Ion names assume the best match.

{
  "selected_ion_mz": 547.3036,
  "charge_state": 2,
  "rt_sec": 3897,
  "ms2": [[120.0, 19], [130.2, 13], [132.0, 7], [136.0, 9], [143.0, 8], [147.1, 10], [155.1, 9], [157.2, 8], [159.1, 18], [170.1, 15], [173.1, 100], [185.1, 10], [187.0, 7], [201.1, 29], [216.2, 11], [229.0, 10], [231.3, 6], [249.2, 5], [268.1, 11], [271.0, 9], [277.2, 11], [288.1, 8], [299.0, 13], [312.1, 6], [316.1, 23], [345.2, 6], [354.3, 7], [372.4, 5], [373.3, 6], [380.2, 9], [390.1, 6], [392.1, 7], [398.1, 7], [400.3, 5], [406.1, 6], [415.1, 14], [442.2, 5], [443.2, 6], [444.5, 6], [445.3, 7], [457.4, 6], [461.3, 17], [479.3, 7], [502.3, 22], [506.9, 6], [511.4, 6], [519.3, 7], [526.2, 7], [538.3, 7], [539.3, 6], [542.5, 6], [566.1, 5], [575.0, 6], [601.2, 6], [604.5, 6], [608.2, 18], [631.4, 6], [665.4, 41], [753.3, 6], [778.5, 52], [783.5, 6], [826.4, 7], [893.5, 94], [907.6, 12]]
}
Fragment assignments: 120.0 [F immonium], 136.0 [Y immonium], 155.1 [y1], 173.1 [a2], 201.1 [b2], 288.1 [a3], 316.1 [b3], 502.3 [y4], 538.3 [precursor-H2O++], 665.4 [y5], 778.5 [y6], 826.4 [b7], 893.5 [y7]
Sequence: SLDIYSFIK[+8.0142]
Estimated confidence: 99%
Bond coverage: 6 of 8
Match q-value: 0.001
From protein: Translation initiation factor eIF2B subunit gamma (EIF2B3, Q9NR50)
Position in protein: 260-268
Residues whose order the peaks leave open: S1-L2, S6-F7

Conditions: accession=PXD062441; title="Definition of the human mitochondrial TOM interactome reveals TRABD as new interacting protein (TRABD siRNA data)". The sample comes from Homo sapiens. The sample: strain: HEK293 Flp-In T-REx; material: whole cell lysate; medium: SILAC DMEM high glucose with 10% dialyzed FBS; time: 72 h after siRNA transfection; silac mix: TRABD siRNA versus non-targeting siRNA. Protein cleavage by trypsin. Instrument: Orbitrap Ascend, HCD. Low-resolution MS/MS; allow 0.5 m/z on fragment masses.